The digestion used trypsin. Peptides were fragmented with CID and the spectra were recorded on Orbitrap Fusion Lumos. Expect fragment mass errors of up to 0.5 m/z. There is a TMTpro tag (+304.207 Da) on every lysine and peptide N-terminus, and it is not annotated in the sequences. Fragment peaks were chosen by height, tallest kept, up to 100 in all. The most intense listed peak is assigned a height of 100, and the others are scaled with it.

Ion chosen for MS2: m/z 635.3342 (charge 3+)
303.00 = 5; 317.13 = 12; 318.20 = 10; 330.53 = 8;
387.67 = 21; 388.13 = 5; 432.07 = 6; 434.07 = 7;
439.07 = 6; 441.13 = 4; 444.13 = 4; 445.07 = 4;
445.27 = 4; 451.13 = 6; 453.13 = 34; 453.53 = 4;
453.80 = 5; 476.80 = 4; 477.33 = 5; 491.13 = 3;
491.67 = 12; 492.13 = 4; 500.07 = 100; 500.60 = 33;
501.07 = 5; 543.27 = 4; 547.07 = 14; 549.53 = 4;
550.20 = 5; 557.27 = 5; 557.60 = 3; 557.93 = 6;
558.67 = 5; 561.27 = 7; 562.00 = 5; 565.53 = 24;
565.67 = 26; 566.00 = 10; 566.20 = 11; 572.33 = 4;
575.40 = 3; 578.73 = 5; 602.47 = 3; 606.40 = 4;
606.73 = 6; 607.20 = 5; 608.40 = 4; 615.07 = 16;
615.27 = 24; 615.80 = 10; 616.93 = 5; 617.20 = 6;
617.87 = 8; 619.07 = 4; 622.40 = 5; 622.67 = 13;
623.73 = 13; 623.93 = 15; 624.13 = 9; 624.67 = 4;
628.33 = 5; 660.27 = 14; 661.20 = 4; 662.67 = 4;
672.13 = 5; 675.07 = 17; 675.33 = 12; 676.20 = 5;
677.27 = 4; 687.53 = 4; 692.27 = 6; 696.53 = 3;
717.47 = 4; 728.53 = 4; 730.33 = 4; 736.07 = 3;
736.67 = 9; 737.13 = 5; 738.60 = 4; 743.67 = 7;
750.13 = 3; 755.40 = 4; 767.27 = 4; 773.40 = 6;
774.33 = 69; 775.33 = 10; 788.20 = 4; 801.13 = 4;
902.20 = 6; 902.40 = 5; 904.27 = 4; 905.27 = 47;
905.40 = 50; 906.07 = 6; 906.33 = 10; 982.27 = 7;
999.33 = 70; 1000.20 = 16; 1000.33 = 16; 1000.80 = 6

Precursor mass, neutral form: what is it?
1902.981 Da, found by subtracting 1.00728 from the m/z and multiplying the difference by 3.

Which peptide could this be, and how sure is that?
EILNMPNLNEEQR
Posterior probability: 0.99
Could also be: none

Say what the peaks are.
303.00 = y2+; 432.07 = y3+; 561.27 = y4+; 675.07 = y5+; 788.20 = y6+; 902.20 = y7+; 999.33 = y8+; 500.07 = y8++; 565.67 = y9++; 622.67 = y10++; 434.07 = b1+; 547.07 = b2+; 660.27 = b3+; 774.33 = b4+; 905.40 = b5+; 453.13 = b5++; 615.27 = b8++; 736.67 = b10++; 661.20 = b3+ iso1; 775.33 = b4+ iso1; 1000.20 = y8+ iso1

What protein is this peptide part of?
Immunoglobulin G-binding protein A (spa, P38507, Staphylococcus aureus), residues 110 to 122.

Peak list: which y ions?
y2, y3, y4, y5, y6, y7, y8, y9 and y10.